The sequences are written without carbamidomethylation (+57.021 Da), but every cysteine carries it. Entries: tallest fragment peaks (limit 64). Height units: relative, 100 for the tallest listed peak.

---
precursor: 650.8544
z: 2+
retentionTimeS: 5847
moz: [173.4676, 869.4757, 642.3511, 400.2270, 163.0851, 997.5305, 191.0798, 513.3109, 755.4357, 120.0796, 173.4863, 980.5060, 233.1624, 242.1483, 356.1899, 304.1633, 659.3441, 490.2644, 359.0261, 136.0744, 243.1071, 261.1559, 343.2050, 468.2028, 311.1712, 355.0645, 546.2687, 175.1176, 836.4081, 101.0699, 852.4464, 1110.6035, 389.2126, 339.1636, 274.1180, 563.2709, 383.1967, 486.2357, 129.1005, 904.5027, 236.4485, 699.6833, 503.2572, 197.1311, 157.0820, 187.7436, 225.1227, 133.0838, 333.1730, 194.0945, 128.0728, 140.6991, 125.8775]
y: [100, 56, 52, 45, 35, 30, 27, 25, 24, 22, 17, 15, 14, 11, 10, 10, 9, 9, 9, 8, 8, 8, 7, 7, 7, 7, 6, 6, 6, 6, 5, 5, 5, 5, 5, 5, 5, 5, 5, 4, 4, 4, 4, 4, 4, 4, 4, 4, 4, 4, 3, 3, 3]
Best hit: (carb)-FLQNIEIGPAR
Confidence: 0.90
PTMs: carbamylation on the N-terminus
Error: +0.5 ppm
Share of listed intensity explained: 60%
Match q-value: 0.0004
Protein: Integrin alpha-1 (ROHU_024312, A0A498MJY7)
Location: 434-444
Taxon: Labeo rohita
Measured neutral mass: 1299.694 Da
What each peak is:
101.07  immonium Q
120.08  immonium F
163.09  a1
175.12  y1
191.08  b1
242.15  int LQ
243.11  int QN
304.16  b2
343.21  y3
356.19  int LQN
383.20  y4-NH3
400.23  y4
490.26  y9-H2O²⁺
513.31  y5
642.35  y6
659.34  b5
755.44  y7
852.45  y8-NH3
869.48  y8
980.51  y9-NH3
997.53  y9

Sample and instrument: Sample source (organism): Labeo rohita. Protease used: trypsin. For these measurements the instrument was Orbitrap Fusion and fragmentation was done by HCD.